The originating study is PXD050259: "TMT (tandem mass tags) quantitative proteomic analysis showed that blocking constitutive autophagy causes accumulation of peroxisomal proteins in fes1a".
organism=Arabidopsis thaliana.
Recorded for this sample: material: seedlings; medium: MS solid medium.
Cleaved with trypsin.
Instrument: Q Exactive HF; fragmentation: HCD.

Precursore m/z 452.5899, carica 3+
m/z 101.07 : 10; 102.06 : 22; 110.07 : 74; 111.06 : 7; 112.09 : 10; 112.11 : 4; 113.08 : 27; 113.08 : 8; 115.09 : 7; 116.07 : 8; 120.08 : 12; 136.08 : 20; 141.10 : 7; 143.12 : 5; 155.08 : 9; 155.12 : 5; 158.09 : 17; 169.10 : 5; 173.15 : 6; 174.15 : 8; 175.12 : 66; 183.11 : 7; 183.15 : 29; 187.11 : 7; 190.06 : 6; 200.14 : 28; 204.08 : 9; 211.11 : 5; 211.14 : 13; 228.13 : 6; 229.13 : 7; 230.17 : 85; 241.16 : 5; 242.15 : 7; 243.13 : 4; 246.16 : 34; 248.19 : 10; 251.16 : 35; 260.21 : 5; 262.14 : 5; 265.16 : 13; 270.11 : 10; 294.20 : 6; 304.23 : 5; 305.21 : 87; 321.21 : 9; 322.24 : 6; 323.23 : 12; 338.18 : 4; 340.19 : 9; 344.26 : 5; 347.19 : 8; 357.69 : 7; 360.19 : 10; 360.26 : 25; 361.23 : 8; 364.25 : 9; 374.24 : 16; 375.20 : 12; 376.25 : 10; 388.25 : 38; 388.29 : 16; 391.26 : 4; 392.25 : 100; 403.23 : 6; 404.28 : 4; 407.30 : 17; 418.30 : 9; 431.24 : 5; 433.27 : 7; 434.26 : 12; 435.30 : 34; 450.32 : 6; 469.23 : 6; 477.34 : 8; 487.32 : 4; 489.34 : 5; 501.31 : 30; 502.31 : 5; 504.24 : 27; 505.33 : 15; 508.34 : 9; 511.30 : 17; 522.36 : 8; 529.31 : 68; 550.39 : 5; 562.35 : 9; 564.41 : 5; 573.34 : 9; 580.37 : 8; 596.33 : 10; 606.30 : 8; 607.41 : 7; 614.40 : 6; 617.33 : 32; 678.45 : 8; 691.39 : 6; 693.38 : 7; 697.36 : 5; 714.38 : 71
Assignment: [TMTpro]-SHIPLEEAR
Match probability: 99%
Modified residues: a TMTpro tag on the N-terminus
Molecular formula: C53[13C]7H99N15[15N]2O18
Calculated mass: 1354.7530 Da
Cleavages seen: 8 of 8
Stretches of unproven order: none
Matched peaks:
- y1, 175.12
- y2, 246.16
- y3, 375.20
- y4, 504.24
- y5, 617.33
- y6, 714.38
- y6++, 357.69
- b1, 392.25
- b2, 529.31
- b2++, 265.16
- y1-NH3, 158.09
- y2-NH3, 229.13
- y6-NH3, 697.36
- b2-H2O, 511.30
- a1, 364.25
- a2, 501.31
- a3, 614.40
- internal-PLE, 340.19
- internal-PLEE, 469.23
- immonium E, 102.06
- immonium H, 110.07
- immonium R-NH3, 112.09
- tag ion, 305.21